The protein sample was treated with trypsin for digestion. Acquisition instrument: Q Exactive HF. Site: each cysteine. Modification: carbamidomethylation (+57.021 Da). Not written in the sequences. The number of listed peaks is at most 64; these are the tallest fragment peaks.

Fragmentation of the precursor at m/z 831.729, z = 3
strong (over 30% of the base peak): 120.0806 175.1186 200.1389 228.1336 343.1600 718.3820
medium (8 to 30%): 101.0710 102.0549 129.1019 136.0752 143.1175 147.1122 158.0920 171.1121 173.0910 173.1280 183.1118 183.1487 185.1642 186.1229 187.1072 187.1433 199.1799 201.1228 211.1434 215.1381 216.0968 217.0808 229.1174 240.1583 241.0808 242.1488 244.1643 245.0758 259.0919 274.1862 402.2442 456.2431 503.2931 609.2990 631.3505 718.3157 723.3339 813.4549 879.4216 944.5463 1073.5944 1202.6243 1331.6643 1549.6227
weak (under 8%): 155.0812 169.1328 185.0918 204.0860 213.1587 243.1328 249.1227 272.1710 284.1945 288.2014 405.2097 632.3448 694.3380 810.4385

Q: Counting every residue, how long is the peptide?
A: 22 residues in total.

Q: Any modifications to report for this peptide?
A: No, none.

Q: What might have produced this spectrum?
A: NLDLGDGFDQSEEEILSQTQVR
Match confidence: high, 99%

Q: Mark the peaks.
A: 101.0710 imm Q | 102.0549 imm E | 120.0806 imm F | 143.1175 int LG-CO | 158.0920 y1-NH3 | 171.1121 int LG | 173.1280 int LS-CO | 175.1186 y1 | 183.1118 int LS-H2O | 200.1389 a2 | 201.1228 int LS | 215.1381 int EI-CO | 216.0968 int QS | 217.0808 int SE | 228.1336 b2 | 229.1174 int LD | 241.0808 int EE-H2O | 243.1328 int EI | 259.0919 int EE | 274.1862 y2 | 343.1600 b3 | 402.2442 y3 | 456.2431 b4 | 503.2931 y4 | 631.3505 y5 | 718.3820 y6 | 813.4549 y7-H2O | 944.5463 y8 | 1073.5944 y9 | 1202.6243 y10 | 1331.6643 y11 | 1549.6227 b14

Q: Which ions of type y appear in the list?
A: y1, y2, y3, y4, y5, y6, y8, y9, y10 and y11.

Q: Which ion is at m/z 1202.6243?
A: Peak at m/z 1202.6243, assigned y10: the last 10 residues (EEILSQTQVR), charge 1+.

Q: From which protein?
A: C3/C5 convertase (C3, A0A2B4SDG2), residues 1560 to 1581.

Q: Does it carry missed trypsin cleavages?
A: Zero.